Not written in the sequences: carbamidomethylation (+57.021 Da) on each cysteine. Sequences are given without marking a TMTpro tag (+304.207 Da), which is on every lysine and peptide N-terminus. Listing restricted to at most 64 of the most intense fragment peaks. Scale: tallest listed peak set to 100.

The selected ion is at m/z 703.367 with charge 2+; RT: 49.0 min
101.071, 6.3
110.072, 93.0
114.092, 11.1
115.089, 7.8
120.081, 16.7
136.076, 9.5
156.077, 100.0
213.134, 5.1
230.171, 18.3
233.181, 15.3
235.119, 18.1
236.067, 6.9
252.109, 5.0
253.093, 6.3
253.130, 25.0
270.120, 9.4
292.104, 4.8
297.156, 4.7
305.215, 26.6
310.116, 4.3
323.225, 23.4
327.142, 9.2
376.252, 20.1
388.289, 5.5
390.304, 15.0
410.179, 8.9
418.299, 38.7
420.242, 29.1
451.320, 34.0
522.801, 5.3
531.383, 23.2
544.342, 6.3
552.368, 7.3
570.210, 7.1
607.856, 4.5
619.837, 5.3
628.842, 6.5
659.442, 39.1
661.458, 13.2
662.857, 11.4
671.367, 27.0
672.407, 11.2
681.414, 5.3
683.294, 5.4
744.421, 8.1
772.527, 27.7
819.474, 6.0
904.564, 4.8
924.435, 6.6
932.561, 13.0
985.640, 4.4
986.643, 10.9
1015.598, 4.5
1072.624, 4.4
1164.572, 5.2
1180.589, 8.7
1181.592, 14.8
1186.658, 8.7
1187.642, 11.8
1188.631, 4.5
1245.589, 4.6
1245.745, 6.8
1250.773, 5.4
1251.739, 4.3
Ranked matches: {"ILQLCM[Oxidation]GNH": "99%"}
PTMs: oxidation on M6
Elemental formula: C53[13C]7H101N15[15N]2O17S2
Calculated mass: 1404.7178 Da
Matched intensity: 53%
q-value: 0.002
From protein: Ezrin (EZR, P15311)
Protein positions: 280-288
Observed mass: 1404.719 Da
Peak assignments:
101.071: immonium Q
110.072: immonium H
156.077: y1
252.109: y2-H2O
253.093: y2-NH3
270.120: y2
305.215: cleaved tag
310.116: y3-NH3
327.142: y3
390.304: a1
410.179: y4-CH4SO
418.299: b1
531.383: b2
570.210: y5-CH4SO
659.442: b3
671.367: precursor-CH4SO^2+
683.294: y6-CH4SO
772.527: b4
904.564: a5
924.435: y8-CH4SO
932.561: b5
1015.598: b6-CH4SO
1186.658: b8-CH4SO

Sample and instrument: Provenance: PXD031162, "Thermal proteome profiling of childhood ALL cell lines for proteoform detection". Biological source: Homo sapiens. Sample conditions: material: cells; health: childhood B cell precursor acute lymphoblastic leukemia; extract: soluble protein after heat treatment; fraction: 55. Proteolysis: trypsin. Fragmentation by HCD; spectra measured on Q Exactive HF.